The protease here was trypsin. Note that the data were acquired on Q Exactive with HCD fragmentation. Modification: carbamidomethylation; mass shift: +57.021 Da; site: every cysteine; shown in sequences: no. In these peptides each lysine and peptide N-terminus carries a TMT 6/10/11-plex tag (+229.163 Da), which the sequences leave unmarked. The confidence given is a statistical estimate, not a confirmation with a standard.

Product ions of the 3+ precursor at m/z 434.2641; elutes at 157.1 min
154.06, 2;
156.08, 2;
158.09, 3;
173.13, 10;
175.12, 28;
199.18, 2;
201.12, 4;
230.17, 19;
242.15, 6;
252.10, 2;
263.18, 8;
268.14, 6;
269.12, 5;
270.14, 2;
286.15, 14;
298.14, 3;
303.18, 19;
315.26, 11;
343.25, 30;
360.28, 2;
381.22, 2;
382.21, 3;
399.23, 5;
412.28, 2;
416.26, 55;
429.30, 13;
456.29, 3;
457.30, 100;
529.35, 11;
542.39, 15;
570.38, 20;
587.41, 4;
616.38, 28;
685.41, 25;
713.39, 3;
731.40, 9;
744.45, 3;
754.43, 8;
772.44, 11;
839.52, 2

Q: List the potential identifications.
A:
- LNIDSIIQR	99%

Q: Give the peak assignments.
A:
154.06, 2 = unknown;
156.08, 2 = unknown;
158.09, 3 = y1-NH3;
173.13, 10 = internal-SI-CO;
175.12, 28 = y1;
199.18, 2 = unknown;
201.12, 4 = internal-SI;
230.17, 19 = cleaved tag;
242.15, 6 = internal-IQ;
252.10, 2 = unknown;
263.18, 8 = unknown;
268.14, 6 = unknown;
269.12, 5 = unknown;
270.14, 2 = unknown;
286.15, 14 = y2-NH3;
298.14, 3 = unknown;
303.18, 19 = y2;
315.26, 11 = a1;
343.25, 30 = b1;
360.28, 2 = unknown;
381.22, 2 = unknown;
382.21, 3 = unknown;
399.23, 5 = y3-NH3;
412.28, 2 = unknown;
416.26, 55 = y3;
429.30, 13 = a2;
456.29, 3 = unknown;
457.30, 100 = b2;
529.35, 11 = y4;
542.39, 15 = a3;
570.38, 20 = b3;
587.41, 4 = unknown;
616.38, 28 = y5;
685.41, 25 = b4;
713.39, 3 = y6-H2O;
731.40, 9 = y6;
744.45, 3 = a5;
754.43, 8 = b5-H2O;
772.44, 11 = b5;
839.52, 2 = unknown

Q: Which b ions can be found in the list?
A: b1, b2, b3, b4 and b5.